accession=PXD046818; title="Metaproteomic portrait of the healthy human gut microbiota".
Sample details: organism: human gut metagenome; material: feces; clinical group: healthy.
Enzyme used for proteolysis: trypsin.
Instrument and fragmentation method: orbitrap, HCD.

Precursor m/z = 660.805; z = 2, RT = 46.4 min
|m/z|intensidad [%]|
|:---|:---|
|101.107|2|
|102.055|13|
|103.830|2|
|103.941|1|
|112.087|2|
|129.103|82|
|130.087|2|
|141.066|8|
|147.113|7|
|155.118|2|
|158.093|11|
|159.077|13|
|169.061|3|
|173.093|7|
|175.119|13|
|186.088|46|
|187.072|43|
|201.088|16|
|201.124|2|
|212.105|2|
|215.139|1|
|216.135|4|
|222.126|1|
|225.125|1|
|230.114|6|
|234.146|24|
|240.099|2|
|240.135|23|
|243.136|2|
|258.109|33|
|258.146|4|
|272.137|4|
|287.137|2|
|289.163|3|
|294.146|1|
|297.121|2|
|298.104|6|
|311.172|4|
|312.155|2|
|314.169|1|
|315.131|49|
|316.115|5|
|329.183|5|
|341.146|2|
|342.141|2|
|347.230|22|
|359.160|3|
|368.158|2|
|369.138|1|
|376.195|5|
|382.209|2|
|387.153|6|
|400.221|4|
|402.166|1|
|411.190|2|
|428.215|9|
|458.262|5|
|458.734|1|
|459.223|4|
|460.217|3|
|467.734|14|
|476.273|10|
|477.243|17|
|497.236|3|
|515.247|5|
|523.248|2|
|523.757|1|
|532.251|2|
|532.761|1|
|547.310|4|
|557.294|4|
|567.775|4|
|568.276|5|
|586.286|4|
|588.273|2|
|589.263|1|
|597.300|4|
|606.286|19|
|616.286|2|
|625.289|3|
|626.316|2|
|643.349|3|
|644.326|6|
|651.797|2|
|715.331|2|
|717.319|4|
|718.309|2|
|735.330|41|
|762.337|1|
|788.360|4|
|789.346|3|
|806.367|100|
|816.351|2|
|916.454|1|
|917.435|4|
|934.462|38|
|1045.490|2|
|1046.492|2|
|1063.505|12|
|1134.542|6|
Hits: {"ADAEKAEETSNR": "99%"}
PTMs: none | Formula: C51H85N17O24 | Calculated mass: 1319.5953 Da | Backbone bonds with an ion: 11 of 11 | Order not fixed by the main ion series: none
Marked peaks:
mz,ion
175.119,y1
289.163,y2
376.195,y3
477.243,y4
606.286,y5
735.330,y6
806.367,y7
934.462,y8
467.734,y8++
1063.505,y9
532.251,y9++
1134.542,y10
567.775,y10++
625.289,y11++
187.072,b2
258.109,b3
387.153,b4
515.247,b5
586.286,b6
715.331,b7
158.093,y1-NH3
272.137,y2-NH3
460.217,y4-NH3
588.273,y5-H2O
589.263,y5-NH3
717.319,y6-H2O
718.309,y6-NH3
359.160,y6-H2O++
788.360,y7-H2O
789.346,y7-NH3
916.454,y8-H2O
917.435,y8-NH3
458.734,y8-H2O++
1045.490,y9-H2O
523.248,y9-H2O++
616.286,y11-H2O++
169.061,b2-H2O
240.099,b3-H2O
369.138,b4-H2O
497.236,b5-H2O
568.276,b6-H2O
159.077,a2
230.114,a3
651.797,precursor-H2O++
173.093,int(AE-CO)
201.088,int(AE)
240.135,int(EK-H2O)
258.146,int(EK)
298.104,int(DAE-H2O)
311.172,int(AEK-H2O)
316.115,int(DAE)
329.183,int(AEK)
400.221,int(AEKA)
101.107,Imm-K
102.055,Imm-E
112.087,Imm-R-NH3
1046.492,y9-H2O isotope